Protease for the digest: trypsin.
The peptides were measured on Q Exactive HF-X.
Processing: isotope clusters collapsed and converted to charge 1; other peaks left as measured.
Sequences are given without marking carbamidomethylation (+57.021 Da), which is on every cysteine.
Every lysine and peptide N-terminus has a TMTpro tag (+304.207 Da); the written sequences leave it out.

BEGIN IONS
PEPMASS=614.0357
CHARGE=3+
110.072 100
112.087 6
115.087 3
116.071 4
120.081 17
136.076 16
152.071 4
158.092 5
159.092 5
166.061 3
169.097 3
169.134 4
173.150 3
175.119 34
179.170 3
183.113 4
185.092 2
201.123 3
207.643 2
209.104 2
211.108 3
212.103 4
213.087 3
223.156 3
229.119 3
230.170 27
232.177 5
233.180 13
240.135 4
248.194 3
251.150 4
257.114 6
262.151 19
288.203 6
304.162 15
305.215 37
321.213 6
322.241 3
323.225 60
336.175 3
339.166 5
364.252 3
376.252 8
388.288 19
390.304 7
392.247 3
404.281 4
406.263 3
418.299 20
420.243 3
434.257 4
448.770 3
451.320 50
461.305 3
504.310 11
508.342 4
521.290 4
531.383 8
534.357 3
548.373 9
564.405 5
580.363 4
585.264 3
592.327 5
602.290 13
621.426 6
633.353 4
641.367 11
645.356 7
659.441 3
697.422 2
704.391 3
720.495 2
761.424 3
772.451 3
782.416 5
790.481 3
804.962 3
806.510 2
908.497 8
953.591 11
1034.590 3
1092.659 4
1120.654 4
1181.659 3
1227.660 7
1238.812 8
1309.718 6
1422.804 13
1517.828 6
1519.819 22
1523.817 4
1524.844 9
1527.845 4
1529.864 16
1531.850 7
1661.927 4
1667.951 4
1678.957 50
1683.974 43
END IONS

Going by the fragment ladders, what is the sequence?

The precursor has m/z 614.0357 and charge 3+, which gives a neutral mass of 1839.085 Da.

y ladder (C-terminus first), start = water + proton (19.018):
y1 175.119: +156.101 = R
y2 262.151: +87.032 = S
y? 602.290: +340.139 = residues left unassigned
y? 1034.590: +432.300 = K(+304.21)
y? 1181.659: +147.069 = F
y? 1309.718: +128.059 = Q
y? 1422.804: +113.086 = L/I
Last y ion to MH+: 417.29 = L/I with the terminal +304.21

b series from the N-terminal end, starting value H+ (1.007):
b1 418.299: +417.292 = L/I with the terminal +304.21
b2 531.383: +113.084 = L/I
b3 659.441: +128.058 = Q
b4 806.510: +147.069 = F
b5 1238.812: +432.302 = K(+304.21)

So far the sequence reads LLQFK[340.139 Da]SR, with masses in place of the unread parts. Any L could be I.

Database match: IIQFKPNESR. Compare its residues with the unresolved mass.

Gap 340.139 -> PNE (340.138)
Whole peptide: calculated 1839.086 Da, measured 1839.085.

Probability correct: 99%
Ion assignments: 175.119 y1, 262.151 y2, 602.290 y5, 1034.590 y6, 1181.659 y7, 1309.718 y8, 1422.804 y9, 418.299 b1, 531.383 b2, 659.441 b3, 806.510 b4, 1238.812 b5, 158.092 y1-NH3, 585.264 y5-NH3, 390.304 a1, 112.087 immonium R-NH3, 120.081 immonium F, 305.215 whole tag